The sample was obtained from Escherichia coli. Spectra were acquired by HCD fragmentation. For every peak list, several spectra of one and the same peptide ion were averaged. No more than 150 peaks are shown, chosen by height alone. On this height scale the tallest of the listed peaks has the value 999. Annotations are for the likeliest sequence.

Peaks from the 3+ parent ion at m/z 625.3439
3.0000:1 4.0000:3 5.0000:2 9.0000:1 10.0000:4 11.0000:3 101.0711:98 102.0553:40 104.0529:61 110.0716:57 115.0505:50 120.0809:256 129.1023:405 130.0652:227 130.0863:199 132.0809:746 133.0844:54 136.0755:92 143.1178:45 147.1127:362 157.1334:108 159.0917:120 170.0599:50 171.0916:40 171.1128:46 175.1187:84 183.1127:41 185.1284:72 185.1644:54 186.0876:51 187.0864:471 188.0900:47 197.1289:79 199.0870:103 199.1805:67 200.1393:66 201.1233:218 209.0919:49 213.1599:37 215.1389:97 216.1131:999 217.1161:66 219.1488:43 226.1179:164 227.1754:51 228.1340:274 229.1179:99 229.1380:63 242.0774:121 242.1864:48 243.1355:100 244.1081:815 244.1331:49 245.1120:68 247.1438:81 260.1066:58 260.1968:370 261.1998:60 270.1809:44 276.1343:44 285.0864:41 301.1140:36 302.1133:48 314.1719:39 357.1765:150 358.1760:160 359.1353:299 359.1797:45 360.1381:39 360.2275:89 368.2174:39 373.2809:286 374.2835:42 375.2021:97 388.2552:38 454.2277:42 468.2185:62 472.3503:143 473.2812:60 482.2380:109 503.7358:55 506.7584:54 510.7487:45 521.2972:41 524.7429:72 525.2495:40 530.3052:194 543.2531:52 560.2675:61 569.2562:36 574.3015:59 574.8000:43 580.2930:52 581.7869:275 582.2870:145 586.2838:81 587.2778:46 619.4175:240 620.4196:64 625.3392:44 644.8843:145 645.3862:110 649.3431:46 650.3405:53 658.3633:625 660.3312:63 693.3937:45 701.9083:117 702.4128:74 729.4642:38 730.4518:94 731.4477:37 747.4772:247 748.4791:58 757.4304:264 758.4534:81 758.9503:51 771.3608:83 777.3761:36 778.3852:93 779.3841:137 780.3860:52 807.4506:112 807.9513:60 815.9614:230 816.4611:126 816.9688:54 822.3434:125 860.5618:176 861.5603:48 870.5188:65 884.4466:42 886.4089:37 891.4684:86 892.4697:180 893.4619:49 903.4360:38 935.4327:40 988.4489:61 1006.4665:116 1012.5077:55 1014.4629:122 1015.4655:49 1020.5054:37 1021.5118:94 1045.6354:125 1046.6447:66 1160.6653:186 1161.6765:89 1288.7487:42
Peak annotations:
m/z 147.11: y1+
m/z 260.20: y2+
m/z 373.28: y3+
m/z 472.35: y4+
m/z 619.42: y5+
m/z 747.48: y6+
m/z 860.56: y7+
m/z 1045.64: y9+
m/z 1160.67: y10+
m/z 644.88: y11++
m/z 701.91: y12++
m/z 758.45: y13++
m/z 815.96: y14++
m/z 244.11: b2+
m/z 359.14: b3+
m/z 886.41: b8+
m/z 1014.46: b9+
m/z 129.10: y1-H2O+
m/z 130.09: y1-NH3+
m/z 242.19: y2-H2O+
m/z 730.45: y6-NH3+
m/z 693.39: y12-NH3++
m/z 807.45: y14-NH3++
m/z 216.11: a2+
m/z 625.34: parent+++
m/z 185.16: internal-VL-CO
m/z 186.09: internal-GQ
m/z 199.18: internal-LL-CO
m/z 200.14: internal-LN-CO
m/z 201.12: internal-DL-CO
m/z 213.16: internal-VL
m/z 219.15: internal-FV-CO
m/z 227.18: internal-LL
m/z 228.13: internal-LN
m/z 229.12: internal-DL
m/z 244.13: internal-KD
m/z 247.14: internal-FV
m/z 276.13: internal-QF
m/z 301.11: internal-DGQ
m/z 302.11: internal-WD
m/z 358.18: internal-NKD
m/z 360.23: internal-FVL
m/z 375.20: internal-QFV
m/z 101.07: imm Q
m/z 120.08: imm F
m/z 159.09: imm W
m/z 217.12: a2+ isotope
m/z 229.14: internal-LN isotope
m/z 245.11: b2+ isotope
m/z 261.20: y2+ isotope
m/z 359.18: internal-NKD isotope
m/z 360.14: b3+ isotope
m/z 374.28: y3+ isotope
m/z 620.42: y5+ isotope
m/z 645.39: y11++ isotope
m/z 702.41: y12++ isotope
m/z 731.45: y6-NH3+ isotope
m/z 748.48: y6+ isotope
m/z 758.95: y13++ isotope
m/z 807.95: y14-NH3++ isotope
m/z 816.46: y14++ isotope
m/z 816.97: y14++ 2nd isotope
m/z 861.56: y7+ isotope
m/z 1015.47: b9+ isotope
m/z 1046.64: y9+ isotope
m/z 1161.68: y10+ isotope
Candidate peptides:
1. GWDLNKDGQIQFVLLK	confident
Modified residues: none
Elemental formula: C87H136N22O24
Share of listed intensity explained: 55%
Bonds covered: 14 of 15
Source protein: D-galactose/methyl-galactoside binding periplasmic protein MglB (mglB, P0AEE5)
Position in protein: 155-170
Organism: Escherichia coli
Stretches of unproven order: G1-W2